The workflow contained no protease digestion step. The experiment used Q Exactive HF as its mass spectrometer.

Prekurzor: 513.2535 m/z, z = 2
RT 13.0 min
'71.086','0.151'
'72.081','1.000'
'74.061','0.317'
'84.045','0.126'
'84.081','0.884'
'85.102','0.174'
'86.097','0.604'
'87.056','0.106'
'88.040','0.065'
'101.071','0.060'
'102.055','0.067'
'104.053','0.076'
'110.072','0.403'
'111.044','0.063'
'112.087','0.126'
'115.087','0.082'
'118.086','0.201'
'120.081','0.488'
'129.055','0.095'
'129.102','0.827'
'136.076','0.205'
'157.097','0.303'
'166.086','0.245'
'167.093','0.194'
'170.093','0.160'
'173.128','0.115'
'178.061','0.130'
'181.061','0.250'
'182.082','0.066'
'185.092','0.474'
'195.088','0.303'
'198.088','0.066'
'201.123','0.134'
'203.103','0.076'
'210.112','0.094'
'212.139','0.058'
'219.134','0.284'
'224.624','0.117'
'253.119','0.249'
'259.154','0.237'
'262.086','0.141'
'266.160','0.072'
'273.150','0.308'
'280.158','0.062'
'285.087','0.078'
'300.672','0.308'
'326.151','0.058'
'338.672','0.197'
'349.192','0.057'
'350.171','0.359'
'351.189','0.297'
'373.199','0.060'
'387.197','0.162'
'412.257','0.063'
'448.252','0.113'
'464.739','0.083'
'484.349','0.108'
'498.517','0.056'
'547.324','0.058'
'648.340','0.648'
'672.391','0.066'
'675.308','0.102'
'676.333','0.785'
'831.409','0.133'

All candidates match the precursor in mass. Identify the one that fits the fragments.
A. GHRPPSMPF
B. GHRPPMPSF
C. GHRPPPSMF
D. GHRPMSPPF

Candidate B. Matched b and y ions by option: 7 for A, 10 for B, 7 for C and 6 for D.

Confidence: 99%
Peak assignments: 104.053 (M immonium), 110.072 (H immonium), 112.087 (R-NH3 immonium), 120.081 (F immonium), 166.086 (y1), 167.093 (a2), 195.088 (b2), 224.624 (b4^2+), 253.119 (y2), 273.150 (b5^2+), 326.151 (int. PPM), 338.672 (b6^2+), 350.171 (y3), 351.189 (b3), 387.197 (b7^2+), 648.340 (a6), 676.333 (b6)